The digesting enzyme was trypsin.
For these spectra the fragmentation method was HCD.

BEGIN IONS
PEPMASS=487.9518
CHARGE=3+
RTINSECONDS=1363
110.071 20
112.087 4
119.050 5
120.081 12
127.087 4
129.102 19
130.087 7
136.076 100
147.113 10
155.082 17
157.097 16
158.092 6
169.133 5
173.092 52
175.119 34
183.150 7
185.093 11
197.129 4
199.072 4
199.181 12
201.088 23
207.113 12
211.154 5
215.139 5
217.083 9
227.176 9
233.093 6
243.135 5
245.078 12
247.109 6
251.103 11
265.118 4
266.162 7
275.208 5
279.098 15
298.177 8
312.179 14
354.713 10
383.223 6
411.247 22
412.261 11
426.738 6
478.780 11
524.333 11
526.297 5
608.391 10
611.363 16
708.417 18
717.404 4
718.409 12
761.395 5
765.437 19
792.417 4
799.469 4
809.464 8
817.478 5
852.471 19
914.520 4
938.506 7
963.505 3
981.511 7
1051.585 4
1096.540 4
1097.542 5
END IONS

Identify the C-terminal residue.
Lysine (K).

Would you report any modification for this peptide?
Nope.

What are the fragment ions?
immonium H: 110.07
y1-H2O: 129.10
y1-NH3: 130.09
y1: 147.11
a2: 157.10
b2: 185.09
y2: 275.21
b3: 298.18
y9++: 526.30
y5: 608.39
y7: 809.46
y8: 938.51
y9: 1051.59

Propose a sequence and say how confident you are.
SPLLLESNPVHKK (prob. 99%)
Apparently also in the isolation window: AEYDESGPSIVHR (3+), giving y1 175.12, b2 201.09, y2 312.18, y3 411.25, y4 524.33, y5 611.36, y6 708.42, y7 765.44, y8 852.47, y9 981.51, y10 1096.54